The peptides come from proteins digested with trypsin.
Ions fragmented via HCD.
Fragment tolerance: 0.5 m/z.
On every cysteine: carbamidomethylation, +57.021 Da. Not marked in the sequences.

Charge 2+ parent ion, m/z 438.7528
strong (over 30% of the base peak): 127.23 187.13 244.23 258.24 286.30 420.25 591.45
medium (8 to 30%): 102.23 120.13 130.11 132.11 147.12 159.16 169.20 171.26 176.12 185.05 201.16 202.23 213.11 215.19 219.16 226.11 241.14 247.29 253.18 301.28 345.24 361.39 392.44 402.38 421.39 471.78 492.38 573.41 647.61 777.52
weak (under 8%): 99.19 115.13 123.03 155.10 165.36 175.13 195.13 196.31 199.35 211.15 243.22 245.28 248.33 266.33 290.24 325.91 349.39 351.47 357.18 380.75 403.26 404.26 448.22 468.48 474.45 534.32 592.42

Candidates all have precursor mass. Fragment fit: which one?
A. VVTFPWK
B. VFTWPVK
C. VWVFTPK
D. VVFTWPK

The answer is C, VWVFTPK. The b and y ions that match come to 3 for A, 4 for B, 7 for C and 5 for D.

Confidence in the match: confident
Ions assigned: 244.23 = y2, 591.45 = y5, 258.24 = a2, 286.30 = b2, 159.16 = W immonium, 492.38 = y4, 777.52 = y6, 120.13 = F immonium, 147.12 = y1, 345.24 = y3, 573.41 = y5-H2O, 592.42 = y5 M+1, 474.45 = y4-H2O